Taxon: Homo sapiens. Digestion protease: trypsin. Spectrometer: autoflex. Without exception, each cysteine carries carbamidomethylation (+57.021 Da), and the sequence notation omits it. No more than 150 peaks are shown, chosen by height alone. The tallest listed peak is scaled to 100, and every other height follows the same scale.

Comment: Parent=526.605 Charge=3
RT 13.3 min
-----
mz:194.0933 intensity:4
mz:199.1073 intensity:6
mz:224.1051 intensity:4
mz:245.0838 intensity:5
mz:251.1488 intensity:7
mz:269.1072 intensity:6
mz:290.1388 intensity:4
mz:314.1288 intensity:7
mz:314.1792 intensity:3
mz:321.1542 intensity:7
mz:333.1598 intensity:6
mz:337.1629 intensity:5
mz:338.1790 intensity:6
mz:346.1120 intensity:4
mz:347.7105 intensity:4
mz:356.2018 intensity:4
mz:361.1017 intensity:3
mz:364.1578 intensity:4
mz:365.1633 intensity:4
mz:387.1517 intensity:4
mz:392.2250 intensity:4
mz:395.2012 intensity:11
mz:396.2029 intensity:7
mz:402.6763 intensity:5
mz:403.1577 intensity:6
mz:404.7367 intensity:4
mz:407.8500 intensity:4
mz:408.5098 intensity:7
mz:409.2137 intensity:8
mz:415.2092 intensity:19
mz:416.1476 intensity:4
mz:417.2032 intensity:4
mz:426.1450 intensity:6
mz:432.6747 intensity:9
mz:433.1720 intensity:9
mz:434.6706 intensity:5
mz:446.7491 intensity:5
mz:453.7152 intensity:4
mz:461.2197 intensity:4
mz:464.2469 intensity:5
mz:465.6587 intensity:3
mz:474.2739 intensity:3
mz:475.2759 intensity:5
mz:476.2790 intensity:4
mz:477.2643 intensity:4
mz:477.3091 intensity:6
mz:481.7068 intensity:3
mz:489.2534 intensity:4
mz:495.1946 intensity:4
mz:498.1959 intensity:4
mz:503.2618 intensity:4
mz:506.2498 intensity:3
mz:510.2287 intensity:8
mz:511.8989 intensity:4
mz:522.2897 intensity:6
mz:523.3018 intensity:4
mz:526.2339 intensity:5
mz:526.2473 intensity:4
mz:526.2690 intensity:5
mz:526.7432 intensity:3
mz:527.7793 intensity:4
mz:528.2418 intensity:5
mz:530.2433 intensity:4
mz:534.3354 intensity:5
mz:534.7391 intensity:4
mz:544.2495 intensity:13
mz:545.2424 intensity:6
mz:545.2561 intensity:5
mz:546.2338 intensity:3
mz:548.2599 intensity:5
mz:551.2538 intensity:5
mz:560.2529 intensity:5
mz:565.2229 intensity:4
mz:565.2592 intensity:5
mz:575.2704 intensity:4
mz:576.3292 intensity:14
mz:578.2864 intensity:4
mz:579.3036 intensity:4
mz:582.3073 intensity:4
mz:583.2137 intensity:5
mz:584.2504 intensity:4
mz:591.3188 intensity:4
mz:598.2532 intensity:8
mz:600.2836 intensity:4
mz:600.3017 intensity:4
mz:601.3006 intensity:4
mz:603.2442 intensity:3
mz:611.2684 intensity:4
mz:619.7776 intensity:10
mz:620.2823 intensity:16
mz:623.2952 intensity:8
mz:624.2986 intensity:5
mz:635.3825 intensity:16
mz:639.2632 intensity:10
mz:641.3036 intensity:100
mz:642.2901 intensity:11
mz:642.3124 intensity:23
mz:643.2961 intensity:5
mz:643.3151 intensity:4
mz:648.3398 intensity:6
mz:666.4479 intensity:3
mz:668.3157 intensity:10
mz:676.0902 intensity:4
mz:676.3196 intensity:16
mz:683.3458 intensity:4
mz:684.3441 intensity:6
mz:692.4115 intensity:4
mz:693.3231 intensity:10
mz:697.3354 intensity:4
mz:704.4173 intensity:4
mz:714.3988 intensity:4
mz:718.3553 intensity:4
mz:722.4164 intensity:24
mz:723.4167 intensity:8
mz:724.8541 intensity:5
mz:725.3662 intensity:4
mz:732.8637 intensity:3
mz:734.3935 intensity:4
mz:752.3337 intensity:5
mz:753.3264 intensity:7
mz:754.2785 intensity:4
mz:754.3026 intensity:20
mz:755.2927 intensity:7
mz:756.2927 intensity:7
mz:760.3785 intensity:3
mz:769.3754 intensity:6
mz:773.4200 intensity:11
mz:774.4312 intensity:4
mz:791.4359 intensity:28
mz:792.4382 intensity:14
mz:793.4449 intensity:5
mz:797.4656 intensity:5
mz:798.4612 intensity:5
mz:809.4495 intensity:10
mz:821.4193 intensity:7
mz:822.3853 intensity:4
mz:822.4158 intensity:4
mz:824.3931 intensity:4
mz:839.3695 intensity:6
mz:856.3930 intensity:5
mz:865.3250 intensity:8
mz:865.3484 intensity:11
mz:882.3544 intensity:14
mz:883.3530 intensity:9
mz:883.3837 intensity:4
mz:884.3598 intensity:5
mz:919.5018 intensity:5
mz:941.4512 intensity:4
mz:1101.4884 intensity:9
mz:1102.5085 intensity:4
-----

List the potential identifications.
{"LILHGTSSQPEHMK": 0.99}

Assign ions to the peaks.
ion	m/z
y3 +HMK	415.21
y4 +E	544.25
y5 +P	641.30
y5(2+)	321.15
y7 +SQ	856.39
y10 +GTS	1101.49
y10(2+)	551.25
y11(2+) +H	619.78
y12(2+) +L	676.32
y13(2+) +I	732.86
b4	477.31
b5 +G	534.34
b6 +T	635.38
b7 +S	722.42
b8 +S	809.45
b11(2+) +QPE	582.31
y5-H2O	623.30
y6-NH3	752.33
y7-NH3	839.37
y11-NH3(2+)	611.27
b8-H2O	791.44
b9-H2O	919.50
int. PEH	364.16
int. LHGT	409.21
int. PEHM	495.19
y4 isotope	545.26
y5-H2O isotope	624.30
y5 isotope	642.31
y5 2nd isotope	643.32
b7 isotope	723.42
b8-H2O isotope	792.44
b8-H2O 2nd isotope	793.44